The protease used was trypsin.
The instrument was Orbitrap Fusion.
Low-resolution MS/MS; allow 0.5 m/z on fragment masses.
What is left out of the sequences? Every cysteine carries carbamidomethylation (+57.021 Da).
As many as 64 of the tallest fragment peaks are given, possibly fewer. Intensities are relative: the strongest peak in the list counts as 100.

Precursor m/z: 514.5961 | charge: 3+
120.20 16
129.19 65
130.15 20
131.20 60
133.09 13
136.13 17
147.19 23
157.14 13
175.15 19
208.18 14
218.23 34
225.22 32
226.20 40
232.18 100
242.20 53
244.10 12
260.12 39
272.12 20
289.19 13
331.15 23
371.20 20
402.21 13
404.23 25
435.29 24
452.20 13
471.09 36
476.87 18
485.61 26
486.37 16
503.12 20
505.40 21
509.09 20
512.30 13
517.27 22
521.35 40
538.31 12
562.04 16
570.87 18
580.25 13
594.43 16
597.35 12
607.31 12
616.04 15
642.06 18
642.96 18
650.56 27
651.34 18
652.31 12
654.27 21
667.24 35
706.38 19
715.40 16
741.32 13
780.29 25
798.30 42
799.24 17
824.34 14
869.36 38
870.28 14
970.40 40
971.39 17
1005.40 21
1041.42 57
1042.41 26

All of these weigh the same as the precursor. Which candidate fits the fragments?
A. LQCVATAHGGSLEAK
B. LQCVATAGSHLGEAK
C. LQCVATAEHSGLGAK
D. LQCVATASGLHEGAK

Result: B, LQCVATAGSHLGEAK. Matched fragment ions of the b and y series: 14 for A, 18 for B, 14 for C and 15 for D.

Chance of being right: 99%
Interpreted peaks: y1-18 (129.19) | y1 (147.19) | y2 (218.23) | b2 (242.20) | y7^2+ (371.20) | b3 (402.21) | y4 (404.23) | y9^2+ (435.29) | y10-18^2+ or y14^3+ (476.87) | y10^2+ (485.61) | y5 (517.27) | y11^2+ (521.35) | y12^2+ (570.87) | y6 (654.27) | y7 (741.32) | y8 (798.30) | y8 13C (799.24) | y9 (869.36) | y9 13C (870.28) | y10 (970.40) | y10 13C (971.39) | y11 (1041.42) | y11 13C (1042.41)